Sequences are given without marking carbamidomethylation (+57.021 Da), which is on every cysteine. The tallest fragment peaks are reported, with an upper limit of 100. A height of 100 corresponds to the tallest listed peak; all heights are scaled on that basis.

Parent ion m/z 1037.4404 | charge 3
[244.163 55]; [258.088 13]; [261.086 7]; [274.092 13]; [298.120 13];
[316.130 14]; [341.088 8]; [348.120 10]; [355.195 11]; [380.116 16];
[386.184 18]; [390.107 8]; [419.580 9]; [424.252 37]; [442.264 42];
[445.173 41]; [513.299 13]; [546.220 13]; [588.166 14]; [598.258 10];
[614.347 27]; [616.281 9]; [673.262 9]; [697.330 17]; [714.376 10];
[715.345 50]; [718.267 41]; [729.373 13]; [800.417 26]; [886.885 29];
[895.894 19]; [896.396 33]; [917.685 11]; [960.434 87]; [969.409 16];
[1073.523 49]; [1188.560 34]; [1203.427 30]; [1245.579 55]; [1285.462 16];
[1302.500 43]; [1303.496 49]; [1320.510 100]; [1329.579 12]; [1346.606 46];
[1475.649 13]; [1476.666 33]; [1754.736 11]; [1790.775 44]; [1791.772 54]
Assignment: ESCNDPCKETVPSMETGDLCADTAPTPK (confidence 90%)
PTMs: only the fixed ones | Calculated monoisotopic mass: 3109.2985 Da | Mass error: +0.3 ppm | Intensity explained: 79% | Bonds covered: 13 of 27 | Protein match: Pappalysin-2 (PAPPA2, Q9BXP8) | Residues: 752-779 | Species: Homo sapiens | Residues whose order the peaks leave open: E1-V11, P12-M14, P25-T26, P27-K28
Identified fragments:
- 244.163: y_2
- 258.088: int(PC)
- 261.086: int(ME)
- 298.120: int(PSM-H2O)
- 316.130: int(PSM)
- 348.120: int(SME)
- 386.184: int(PCK)
- 390.107: int(CND)
- 424.252: y_4-H2O
- 442.264: y_4
- 445.173: int(PSME)
- 513.299: y_5
- 546.220: int(PSMET)
- 588.166: b_5-H2O
- 614.347: y_6
- 729.373: y_7
- 800.417: y_8
- 886.885: y_17-H2O²⁺
- 895.894: y_17²⁺
- 896.396: y_17²⁺+i
- 960.434: y_9
- 1073.523: y_10
- 1188.560: y_11
- 1203.427: b_10-H2O
- 1245.579: y_12
- 1302.500: b_11-H2O
- 1303.496: b_11-NH3
- 1320.510: b_11
- 1329.579: y_13-NH3
- 1346.606: y_13
- 1475.649: y_14
- 1790.775: y_17
- 1791.772: y_17+i

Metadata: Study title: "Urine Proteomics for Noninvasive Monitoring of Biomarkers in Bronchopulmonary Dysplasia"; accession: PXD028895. The material is from Homo sapiens. Experimental condition: material: urine; time: within 72 hours of birth; extract: MStern Blotting tryptic digest. Proteolysis was carried out with trypsin. Mass spectrometer Q Exactive, fragmentation HCD.